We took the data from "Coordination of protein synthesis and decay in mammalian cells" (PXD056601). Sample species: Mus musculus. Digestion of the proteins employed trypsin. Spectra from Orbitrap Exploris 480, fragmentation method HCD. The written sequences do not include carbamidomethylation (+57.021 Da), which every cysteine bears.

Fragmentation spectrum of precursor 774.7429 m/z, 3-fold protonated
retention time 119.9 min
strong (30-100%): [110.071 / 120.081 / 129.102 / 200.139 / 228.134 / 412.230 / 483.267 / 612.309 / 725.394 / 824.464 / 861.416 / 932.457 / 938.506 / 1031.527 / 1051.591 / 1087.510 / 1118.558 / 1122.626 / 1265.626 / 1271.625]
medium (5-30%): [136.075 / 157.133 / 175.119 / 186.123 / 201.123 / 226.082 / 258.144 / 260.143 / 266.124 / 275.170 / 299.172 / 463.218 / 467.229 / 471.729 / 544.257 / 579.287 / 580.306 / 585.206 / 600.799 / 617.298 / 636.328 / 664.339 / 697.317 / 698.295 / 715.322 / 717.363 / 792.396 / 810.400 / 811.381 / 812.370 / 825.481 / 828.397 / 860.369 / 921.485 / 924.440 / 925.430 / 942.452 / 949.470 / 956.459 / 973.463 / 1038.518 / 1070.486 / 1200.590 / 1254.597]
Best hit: MKDLEENLNIAINVIEAHQK, 0.99
Matched intensity: 52%
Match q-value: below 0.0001
Protein match: Ataxin-10 (Atxn10, P28658)
Species: Mus musculus
Residues whose order the peaks leave open: M1-K2, D3-E5, E6-L8, Q19-K20
Peak annotations:
H immonium: 110.071
y1-H2O: 129.102
internal-NL-CO: 200.139
internal-NL: 228.134
y2-NH3: 258.144
b2: 260.143
internal-HQ: 266.124
y2: 275.170
internal-NIA: 299.172
y3: 412.230
y4: 483.267
b9^2+: 544.257
b10^2+: 600.799
y5: 612.309
b5: 617.298
y6: 725.394
y7: 824.464
y8-NH3: 921.485
y8: 938.506
b8: 973.463
y9: 1051.591
b9-NH3: 1070.486
b9: 1087.510
y10: 1122.626
b10: 1200.590
b11-NH3: 1254.597
b11: 1271.625